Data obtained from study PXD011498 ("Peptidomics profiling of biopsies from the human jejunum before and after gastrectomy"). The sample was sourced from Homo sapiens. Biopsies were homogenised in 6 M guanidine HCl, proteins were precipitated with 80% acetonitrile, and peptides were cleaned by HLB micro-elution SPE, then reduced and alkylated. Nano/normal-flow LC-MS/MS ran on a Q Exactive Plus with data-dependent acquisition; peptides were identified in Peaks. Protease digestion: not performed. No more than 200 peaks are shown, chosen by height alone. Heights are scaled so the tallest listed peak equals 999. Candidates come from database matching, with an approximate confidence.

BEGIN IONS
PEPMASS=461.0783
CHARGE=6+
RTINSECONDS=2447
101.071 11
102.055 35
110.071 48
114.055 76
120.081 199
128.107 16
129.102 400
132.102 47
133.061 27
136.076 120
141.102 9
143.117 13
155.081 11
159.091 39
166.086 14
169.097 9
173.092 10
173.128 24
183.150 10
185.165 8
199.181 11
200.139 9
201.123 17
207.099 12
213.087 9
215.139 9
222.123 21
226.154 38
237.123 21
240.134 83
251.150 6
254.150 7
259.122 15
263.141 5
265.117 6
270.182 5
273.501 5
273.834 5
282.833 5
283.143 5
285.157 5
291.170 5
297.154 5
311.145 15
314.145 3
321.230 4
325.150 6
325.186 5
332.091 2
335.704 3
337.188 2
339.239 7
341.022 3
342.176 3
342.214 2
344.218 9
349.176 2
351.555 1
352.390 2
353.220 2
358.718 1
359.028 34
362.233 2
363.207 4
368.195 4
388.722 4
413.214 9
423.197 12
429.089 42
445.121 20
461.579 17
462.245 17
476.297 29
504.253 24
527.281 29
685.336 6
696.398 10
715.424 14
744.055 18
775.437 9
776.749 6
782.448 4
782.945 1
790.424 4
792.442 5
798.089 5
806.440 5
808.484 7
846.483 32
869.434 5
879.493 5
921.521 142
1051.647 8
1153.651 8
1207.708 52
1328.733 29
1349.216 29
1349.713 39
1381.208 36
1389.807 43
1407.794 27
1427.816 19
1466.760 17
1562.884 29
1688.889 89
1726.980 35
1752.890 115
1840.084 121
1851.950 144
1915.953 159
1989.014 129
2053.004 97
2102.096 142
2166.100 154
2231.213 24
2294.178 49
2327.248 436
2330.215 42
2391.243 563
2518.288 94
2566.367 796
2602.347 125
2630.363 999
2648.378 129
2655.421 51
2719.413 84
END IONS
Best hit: [Acetyl]-AEKPKLHYFNARGRM[Oxidation]ESTRWLL
Assignment confidence: very likely
Mods: acetylation on the N-terminus and oxidation on M15
Formula: C124H193N37O33S
Calculated mass: 2760.4282 Da
Matched intensity: 42%
Cleavages seen: 9 of 21
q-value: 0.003
Protein match: Glutathione S-transferase A1 (GSTA1, P08263)
Protein's organism: Homo sapiens
Observed mass: 2760.426 Da
Peaks accounted for:
immonium E	102.055
immonium H	110.071
b1	114.055
immonium F	120.081
y1	132.102
immonium Y	136.076
immonium W	159.091
internal-KP	226.154
internal-LH	251.150
b7^3+	282.833
y5-18^2+	335.704
b8^3+	337.188
internal-PKL	339.239
internal-PKLH	476.297
y6	775.437
b7	846.483
precursor^2+	1381.208
y14-64	1688.889
y14	1752.890
y15-64	1851.950
y15	1915.953
y16-64	1989.014
y16	2053.004
y17-64	2102.096
y17	2166.100
y18	2294.178
y19-64	2327.248
y19	2391.243
y21	2648.378